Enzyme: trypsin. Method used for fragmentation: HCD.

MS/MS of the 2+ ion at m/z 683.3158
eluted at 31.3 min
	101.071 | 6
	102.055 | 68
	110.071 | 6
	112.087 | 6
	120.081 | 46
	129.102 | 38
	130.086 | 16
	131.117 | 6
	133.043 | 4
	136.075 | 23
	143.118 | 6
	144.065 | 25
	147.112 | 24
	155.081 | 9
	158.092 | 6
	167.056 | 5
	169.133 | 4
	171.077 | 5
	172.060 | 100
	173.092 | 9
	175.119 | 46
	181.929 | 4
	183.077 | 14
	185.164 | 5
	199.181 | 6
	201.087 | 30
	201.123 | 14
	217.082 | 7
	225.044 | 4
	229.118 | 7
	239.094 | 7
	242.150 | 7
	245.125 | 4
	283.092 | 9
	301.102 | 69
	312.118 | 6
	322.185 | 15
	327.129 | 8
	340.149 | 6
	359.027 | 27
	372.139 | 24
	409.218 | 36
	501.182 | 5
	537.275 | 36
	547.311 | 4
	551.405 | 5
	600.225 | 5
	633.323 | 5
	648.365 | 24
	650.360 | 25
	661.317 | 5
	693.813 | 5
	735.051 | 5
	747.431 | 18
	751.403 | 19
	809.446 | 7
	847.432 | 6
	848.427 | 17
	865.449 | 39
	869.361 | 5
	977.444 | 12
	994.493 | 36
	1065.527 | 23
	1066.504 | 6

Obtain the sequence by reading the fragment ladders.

Precursor record: m/z 683.3158 | charge 2+ | neutral mass 1364.617 Da.

y ladder as read from the C-terminus, with water plus a proton (19.018) as the base:
y1 175.119: +156.101 = R
y2 322.185: +147.066 = F
y3 409.218: +87.033 = S
y4 537.275: +128.057 = Q
y5 650.360: +113.085 = L/I
y6 751.403: +101.043 = T
y7 865.449: +114.046 = N
y8 994.493: +129.044 = E
y9 1065.527: +71.034 = A
Taking the last y ion from MH+ leaves 300.10 = a gap of unknown composition

b ladder, read from the N-terminal end, beginning with a proton (1.007):
b(n) 172.060: +171.053 = a gap that may be G + N (this step gives no order)
b(n) 301.102: +129.042 = E
b(n) 372.139: +71.037 = A
b(n) 501.182: +129.043 = E

So far the sequence reads [gap 171.053]EAENTLQSFR, with masses in place of the unread parts. Each L may be isoleucine.

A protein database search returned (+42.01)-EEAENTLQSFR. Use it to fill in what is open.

(+42.01)-E weighs 171.053, for the gap of 171.053.
The whole peptide comes to 1364.621 Da, against 1364.617 measured.

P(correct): 99%
Interpreted peaks: 172.060: b1 | 301.102: b2 | 102.055: immonium E | 120.081: immonium F | 175.119: y1 | 865.449: y7 | 409.218: y3 | 537.275: y4 | 994.493: y8 | 201.087: int EA | 144.065: a1 | 650.360: y5 | 372.139: b3 | 1065.527: y9 | 751.403: y6 | 848.427: y7-NH3 | 322.185: y2 | 183.077: int EA-H2O | 173.092: int EA-CO | 283.092: b2-H2O | 242.150: int LQ | 112.087: immonium R-NH3 | 158.092: y1-NH3 | 101.071: immonium Q | 847.432: y7-H2O | 501.182: b4